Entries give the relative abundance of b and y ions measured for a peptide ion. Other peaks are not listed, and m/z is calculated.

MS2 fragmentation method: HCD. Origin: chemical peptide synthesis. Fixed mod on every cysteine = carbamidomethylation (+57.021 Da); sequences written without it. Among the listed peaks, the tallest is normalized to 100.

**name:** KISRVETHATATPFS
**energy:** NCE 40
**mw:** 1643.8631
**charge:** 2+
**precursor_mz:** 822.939
       m/z  Abundance        ion
   106.050          4         y1
   242.186          4         b2
   253.118         49         y2
   350.171         86         y3
   451.219         13         y4
   476.272        100       b8++
   485.319         15         b4
   511.791         84       b9++
   562.315         45      b10++
   597.833         33      b11++
   648.357          6      b12++
   713.430         41         b6
   814.478         29         b7
   951.537         29         b8
  1022.574         16         b9
  1194.659         14        b11
  1295.707          7        b12

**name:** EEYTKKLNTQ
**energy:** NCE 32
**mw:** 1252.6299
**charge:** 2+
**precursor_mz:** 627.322
       m/z  Abundance        ion
   147.076        100         y1
   248.124         73         y2
   259.092         84         b2
   362.167          9         y3
   416.748         20       y7++
   422.156         13         b3
   475.251          7         y4
   498.280         73       y8++
   523.203          9         b4
   554.288         24       b9++
   562.801         27       y9++
   603.346         58         y5
   731.441         64         y6
   779.393         13         b6
   832.489         84         y7
   892.477         18         b7
   995.552         62         y8
  1006.520         24         b8
  1107.568         13         b9
  1124.595          4         y9

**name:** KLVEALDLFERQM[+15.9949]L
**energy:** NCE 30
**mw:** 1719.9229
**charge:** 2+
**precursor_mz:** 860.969
       m/z  Abundance        ion
   132.102         12         y1
   242.186         47         b2
   279.137         18         y2
   341.255         57         b3
   407.196         10         y3
   470.297         35         b4
   541.334         37         b5
   563.297         29         y4
   654.419         43         b6
   692.340         41         y5
   721.904         27      b12++
   769.445         45         b7
   795.421         53      b13++
   839.408         67         y6
   882.529         24         b8
   952.492         67         y7
  1067.519        100         y8
  1158.641         12        b10
  1180.603         57         y9
  1251.640         59        y10
  1380.683         45        y11
  1479.751         35        y12

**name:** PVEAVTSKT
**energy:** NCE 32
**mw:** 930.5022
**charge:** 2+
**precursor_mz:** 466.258
       m/z  Abundance        ion
   120.066         23         y1
   197.128        100         b2
   248.160         34         y2
   326.171         61         b3
   335.193         33         y3
   397.208         78         b4
   436.240         55         y4
   496.277         18         b5
   535.309         18         y5
   597.324         10         b6
   606.346         26         y6
   684.356          9         b7
   735.388         88         y7
   812.451          6         b8
   834.457         39         y8

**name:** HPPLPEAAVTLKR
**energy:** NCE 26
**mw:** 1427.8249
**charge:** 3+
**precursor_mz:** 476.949
       m/z  Abundance        ion
   175.119          5         y1
   235.119         24         b2
   259.176         11       y4++
   271.658          4       b5++
   303.214          5         y2
   308.711         14       y5++
   336.179          5       b6++
   344.229         11       y6++
   371.698         11       b7++
   379.748         14       y7++
   407.216          9       b8++
   416.298         12         y3
   445.256         20         b4
   492.795         31       y9++
   507.274          1      b10++
   517.346         55         y4
   549.338          4      y10++
   597.864         27      y11++
   616.414         27         y5
   646.390        100      y12++
   671.351         18         b6
   687.451         16         y6
   742.388         19         b7
   758.488         12         y7
   813.425         24         b8
   887.531          3         y8
   912.494          3         b9
   984.584          8         y9

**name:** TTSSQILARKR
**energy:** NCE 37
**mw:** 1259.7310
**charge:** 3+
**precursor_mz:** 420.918
       m/z  Abundance        ion
   175.119         34         y1
   203.103         10         b2
   265.680          2       y4++
   303.214          6         y2
   322.222          7       y5++
   378.764         14       y6++
   442.793         16       y7++
   486.309         33       y8++
   529.825        100       y9++
   580.349         26      y10++
   643.436         10         y5
   756.520          4         y6

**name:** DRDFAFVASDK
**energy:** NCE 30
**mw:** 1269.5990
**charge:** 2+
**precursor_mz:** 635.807
       m/z  Abundance        ion
   147.113         46         y1
   262.140         42         y2
   272.135          6         b2
   349.172         55         y3
   376.672          3       b6++
   387.162         12         b3
   420.209         55         y4
   426.206         10       b7++
   461.725          6       b8++
   519.277         18         y5
   578.293        100      y10++
   605.268         19         b5
   666.346          9         y6
   737.383          3         y7
   752.336         61         b6
   851.405         59         b7
   884.451         10         y8
   922.442         51         b8
   999.478          8         y9
  1009.474         32         b9
  1124.501         61        b10

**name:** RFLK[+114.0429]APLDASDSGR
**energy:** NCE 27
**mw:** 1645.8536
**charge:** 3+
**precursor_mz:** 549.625
       m/z  Abundance        ion
   175.119          1         y1
   304.177          1         b2
   319.172         16         y3
   330.203          7       b4++
   365.722         15       b5++
   414.248         21       b6++
   417.261         15         b3
   434.199         10         y4
   459.220         49       y9++
   470.790         34       b7++
   494.738          3      y10++
   521.231         33         y5
   528.303         16       b8++
   563.822         10       b9++
   592.269         39         y6
   607.338          3      b10++
   615.807          1      y11++
   659.399         13         b4
   707.295        100         y7
   730.436         57         b5
   820.380         21         y8
   917.432         40         y9
   940.573          4         b7
   988.469          5        y10
  1055.600          2         b8

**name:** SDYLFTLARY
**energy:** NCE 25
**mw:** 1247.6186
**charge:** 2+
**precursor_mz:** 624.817
       m/z  Abundance        ion
   182.081         39         y1
   203.066          8         b2
   338.182          7         y2
   366.130         61         b3
   409.219         16         y3
   479.214         21         b4
   522.303         16         y4
   523.787          3       y8++
   623.351         55         y5
   626.282          6         b5
   727.330          2         b6
   770.420        100         y6
   883.504         30         y7
  1046.567          9         y8

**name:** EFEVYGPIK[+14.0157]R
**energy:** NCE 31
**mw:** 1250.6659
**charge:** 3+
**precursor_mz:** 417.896
       m/z  Abundance        ion
   175.119         14         y1
   264.187         23       y4++
   277.118          6         b2
   292.698         60       y5++
   317.230          5         y2
   374.229        100       y6++
   423.763         43       y7++
   430.314          5         y3
   488.285         24       y8++
   527.366         16         y4
   561.819          3       y9++
   584.388         47         y5
   747.451         35         y6
   846.520          3         y7